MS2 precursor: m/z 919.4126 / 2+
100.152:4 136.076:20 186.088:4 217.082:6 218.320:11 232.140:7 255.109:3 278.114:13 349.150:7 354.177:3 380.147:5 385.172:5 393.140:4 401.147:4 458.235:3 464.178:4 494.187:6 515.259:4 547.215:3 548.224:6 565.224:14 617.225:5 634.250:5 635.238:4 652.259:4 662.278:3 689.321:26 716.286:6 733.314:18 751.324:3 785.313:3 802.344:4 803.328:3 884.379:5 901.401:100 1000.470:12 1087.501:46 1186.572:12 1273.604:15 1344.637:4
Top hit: TDYNASVSVPDSSGPE[Carbamidomethyl]R (prob. 40%); else anything else (prob. 60%)
Fragment matches: 458.235 is y_3+ +PE[Carbamidomethyl]R; 515.259 is y_4+ +G; 689.321 is y_6+ +SS; 901.401 is y_8+ +PD; 1000.470 is y_9+ +V; 1087.501 is y_10+ +S; 1186.572 is y_11+ +V; 1273.604 is y_12+ +S; 1344.637 is y_13+ +A; 217.082 is b_2+ +TD; 380.147 is b_3+ +Y; 494.187 is b_4+ +N; 565.224 is b_5+ +A; 652.259 is b_6+ +S; 751.324 is b_7+ +V; 884.379 is y_8-NH3+; 547.215 is b_5-H2O+; 634.250 is b_6-H2O+; 635.238 is b_6-NH3+; 733.314 is b_7-H2O+; 186.088 is int NA; 278.114 is int YN; 349.150 is int YNA; 393.140 is int DYN; 464.178 is int DYNA; 136.076 is immonium Y

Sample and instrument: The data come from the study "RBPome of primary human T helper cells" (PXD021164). The sample is from Homo sapiens. Sample conditions: material: CD4+ T helper cells (TH0 culture); treatment: UV crosslinking; extract: oligo-dT RNA interactome capture eluate, RNase treated. The sample was digested using trypsin. The instrument in this experiment was Q Exactive HF; ions were fragmented by HCD.